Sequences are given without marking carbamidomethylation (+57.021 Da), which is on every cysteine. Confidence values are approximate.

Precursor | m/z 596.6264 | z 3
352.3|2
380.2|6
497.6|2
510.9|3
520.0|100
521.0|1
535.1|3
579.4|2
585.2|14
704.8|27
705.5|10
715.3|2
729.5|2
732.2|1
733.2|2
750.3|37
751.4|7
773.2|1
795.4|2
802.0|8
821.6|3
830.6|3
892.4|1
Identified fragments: 795.4 y7; 520.0 y9++ +SR; 704.8 y13++; 802.0 y15++ +GH; 380.2 b4; 750.3 b8; 729.5 b14++; 821.6 b16++ +PS; 510.9 y9-H2O++; 751.4 b8 iso1
Best hit: GQGHPTGDSRPYFGPSK
Conf.: 99%
Calculated mass: 1786.8387 Da
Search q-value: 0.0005

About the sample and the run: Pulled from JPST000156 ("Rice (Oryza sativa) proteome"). This sample is of Oryza sativa origin. Sample details: material: undifferentiated cultured cells; extract: tryptic digest; fraction: IEF fraction 5. Protein digestion was performed with trypsin. Spectrometer: LTQ Orbitrap. Fragment m/z values are accurate only to about 0.5.